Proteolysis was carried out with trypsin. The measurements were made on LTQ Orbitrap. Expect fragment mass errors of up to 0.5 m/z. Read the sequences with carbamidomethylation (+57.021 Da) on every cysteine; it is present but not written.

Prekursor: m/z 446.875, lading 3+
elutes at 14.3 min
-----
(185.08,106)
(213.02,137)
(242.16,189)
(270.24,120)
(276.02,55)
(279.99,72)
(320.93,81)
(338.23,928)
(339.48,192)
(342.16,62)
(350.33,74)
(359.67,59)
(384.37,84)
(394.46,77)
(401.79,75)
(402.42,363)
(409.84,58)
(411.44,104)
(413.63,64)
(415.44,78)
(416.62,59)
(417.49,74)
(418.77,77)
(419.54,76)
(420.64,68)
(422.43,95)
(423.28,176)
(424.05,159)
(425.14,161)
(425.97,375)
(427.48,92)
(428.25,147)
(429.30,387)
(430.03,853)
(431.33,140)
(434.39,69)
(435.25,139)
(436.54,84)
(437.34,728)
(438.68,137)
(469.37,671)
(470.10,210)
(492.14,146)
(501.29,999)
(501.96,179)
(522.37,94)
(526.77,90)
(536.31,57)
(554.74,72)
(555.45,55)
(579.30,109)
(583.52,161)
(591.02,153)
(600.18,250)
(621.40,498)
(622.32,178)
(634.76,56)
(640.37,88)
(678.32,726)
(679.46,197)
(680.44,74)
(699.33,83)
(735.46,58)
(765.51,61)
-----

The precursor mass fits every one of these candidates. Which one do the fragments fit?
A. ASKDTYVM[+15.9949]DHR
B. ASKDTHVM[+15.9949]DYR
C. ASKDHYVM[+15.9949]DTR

The answer is ASKDTHVM[+15.9949]DYR, option B. How many b and y ions match? 8 for A, 13 for B and 7 for C.

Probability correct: 99%
Identified fragments: 270.24 b3-NH3 | 320.93 b6²⁺ | 338.23 y2 | 350.33 y5²⁺ | 402.42 b4 | 418.77 y6²⁺ | 469.37 y7²⁺ | 501.29 b9²⁺ | 526.77 y8²⁺ | 591.02 y9²⁺ | 600.18 y4 | 640.37 b6 | 699.33 y5